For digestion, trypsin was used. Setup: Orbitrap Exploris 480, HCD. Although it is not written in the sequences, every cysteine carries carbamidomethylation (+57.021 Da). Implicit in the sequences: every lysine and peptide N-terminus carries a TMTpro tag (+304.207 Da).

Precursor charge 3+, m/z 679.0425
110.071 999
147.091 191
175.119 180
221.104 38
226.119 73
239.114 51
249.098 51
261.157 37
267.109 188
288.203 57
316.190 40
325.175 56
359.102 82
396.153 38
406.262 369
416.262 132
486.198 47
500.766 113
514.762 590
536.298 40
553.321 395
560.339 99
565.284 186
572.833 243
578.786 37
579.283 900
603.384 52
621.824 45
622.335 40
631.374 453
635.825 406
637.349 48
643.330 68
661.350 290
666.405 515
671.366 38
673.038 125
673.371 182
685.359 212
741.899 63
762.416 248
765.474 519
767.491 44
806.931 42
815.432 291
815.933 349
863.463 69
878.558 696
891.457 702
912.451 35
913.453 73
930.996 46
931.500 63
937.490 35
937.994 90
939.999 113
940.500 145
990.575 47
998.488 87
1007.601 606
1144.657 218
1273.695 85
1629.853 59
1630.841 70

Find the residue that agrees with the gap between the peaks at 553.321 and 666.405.
Difference 113.084, in line with leucine or isoleucine (L/I) (residue mass 113.084).

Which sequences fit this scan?
TPGAMEHELVLHQLR, probability 99%

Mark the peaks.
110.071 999 H immonium
147.091 191 unknown
175.119 180 y1
221.104 38 unknown
226.119 73 internal-PGA
239.114 51 internal-EH-CO
249.098 51 internal-EH-H2O
261.157 37 unknown
267.109 188 internal-EH
288.203 57 y2
316.190 40 unknown
325.175 56 unknown
359.102 82 unknown
396.153 38 internal-EHE
406.262 369 b1
416.262 132 y3
486.198 47 internal-PGAME
500.766 113 unknown
514.762 590 b7++
536.298 40 y4-NH3
553.321 395 y4
560.339 99 b3
565.284 186 unknown
572.833 243 y9++
578.786 37 unknown
579.283 900 b8++
603.384 52 a4
621.824 45 unknown
622.335 40 unknown
631.374 453 b4
635.825 406 b9++
637.349 48 y10++
643.330 68 unknown
661.350 290 unknown
666.405 515 y5
671.366 38 unknown
673.038 125 precursor-H2O+++
673.371 182 precursor-NH3+++
685.359 212 b10++
741.899 63 b11++
762.416 248 b5
765.474 519 y6
767.491 44 unknown
806.931 42 unknown
815.432 291 y14++
815.933 349 y14++ isotope
863.463 69 a6
878.558 696 y7
891.457 702 b6
912.451 35 unknown
913.453 73 unknown
930.996 46 b14++
931.500 63 b14++ isotope
937.490 35 unknown
937.994 90 unknown
939.999 113 unknown
940.500 145 unknown
990.575 47 y8-NH3
998.488 87 unknown
1007.601 606 y8
1144.657 218 y9
1273.695 85 y10
1629.853 59 y14
1630.841 70 y14 isotope

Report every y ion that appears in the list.
y1, y2, y3, y4, y5, y6, y7, y8, y9, y10 and y14.